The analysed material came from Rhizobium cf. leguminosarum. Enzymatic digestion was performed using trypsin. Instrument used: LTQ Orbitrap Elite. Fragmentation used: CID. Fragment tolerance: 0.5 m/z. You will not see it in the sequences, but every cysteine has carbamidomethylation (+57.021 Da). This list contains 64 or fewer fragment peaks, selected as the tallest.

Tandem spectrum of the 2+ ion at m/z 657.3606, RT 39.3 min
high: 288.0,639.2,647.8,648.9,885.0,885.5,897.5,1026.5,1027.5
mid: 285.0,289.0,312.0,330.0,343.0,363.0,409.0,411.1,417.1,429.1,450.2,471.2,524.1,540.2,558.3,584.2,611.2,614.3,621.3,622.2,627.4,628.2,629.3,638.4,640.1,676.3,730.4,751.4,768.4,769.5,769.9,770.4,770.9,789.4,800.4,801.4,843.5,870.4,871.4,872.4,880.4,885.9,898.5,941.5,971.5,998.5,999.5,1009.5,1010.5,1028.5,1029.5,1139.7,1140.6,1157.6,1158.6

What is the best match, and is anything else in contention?
RGEQIALEELR
Assignment confidence: 0.99

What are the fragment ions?
1026.5 → b9
288.0 → y2
1027.5 → b9 M+1
897.5 → b8
417.1 → y3
998.5 → a9
898.5 → b8 M+1
1157.6 → y10
768.4 → b7
971.5 → y8
1158.6 → y10 M+1
1009.5 → b9-NH3
769.5 → b7 M+1
471.2 → b4
730.4 → y6
584.2 → b5
638.4 → b6-NH3
880.4 → b8-NH3
843.5 → y7
751.4 → b7-NH3

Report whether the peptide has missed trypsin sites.
After R1; 1 in total.

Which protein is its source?
histidine kinase (A4U53_32440, A0A179BDL0, Rhizobium leguminosarum), residues 161 to 171 (shared; other genes: 2).

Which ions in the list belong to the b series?
b4, b5, b7, b8 and b9.

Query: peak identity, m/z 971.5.
m/z 971.5 is y8: the last 8 residues (QIALEELR), charge 1+.